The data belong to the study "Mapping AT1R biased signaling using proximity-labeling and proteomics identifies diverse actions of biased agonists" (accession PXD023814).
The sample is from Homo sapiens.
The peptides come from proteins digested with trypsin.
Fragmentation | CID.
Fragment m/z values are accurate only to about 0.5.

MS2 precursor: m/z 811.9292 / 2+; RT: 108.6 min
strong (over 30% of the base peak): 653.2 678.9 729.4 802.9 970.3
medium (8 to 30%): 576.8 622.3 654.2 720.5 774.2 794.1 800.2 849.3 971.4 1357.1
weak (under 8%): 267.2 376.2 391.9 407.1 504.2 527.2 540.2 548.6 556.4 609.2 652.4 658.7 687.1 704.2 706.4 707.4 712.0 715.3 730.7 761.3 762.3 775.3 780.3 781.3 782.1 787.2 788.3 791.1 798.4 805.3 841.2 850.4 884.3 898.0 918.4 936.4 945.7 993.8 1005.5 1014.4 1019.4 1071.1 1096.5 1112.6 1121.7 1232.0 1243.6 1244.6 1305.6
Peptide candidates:
1) (+229.16)-YFIPVSC(+57.02)FLTF: confident
Calculated mass: 1621.8417 Da
Mass error: +1.3 ppm
Matched intensity: 38%
Cleavages seen: 6 of 10
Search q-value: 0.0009
From protein: Equilibrative nucleoside transporter 1 (SLC29A1, Q99808)
Taxon: Homo sapiens
Termini: one end was not made by the enzyme
Residues the ladder does not order: Y1-F2, P4-V5, L9-F11
Fragment assignments: 527.2 y4, 540.2 b2, 653.2 b3, 654.2 b3 iso1, 687.1 y5, 774.2 y6, 775.3 y6 iso1, 802.9 prec-H2O^2, 849.3 b5, 850.4 b5 iso1, 918.4 b6-H2O, 936.4 b6, 970.3 y8, 971.4 y8 iso1, 1096.5 b7, 1243.6 b8, 1244.6 b8 iso1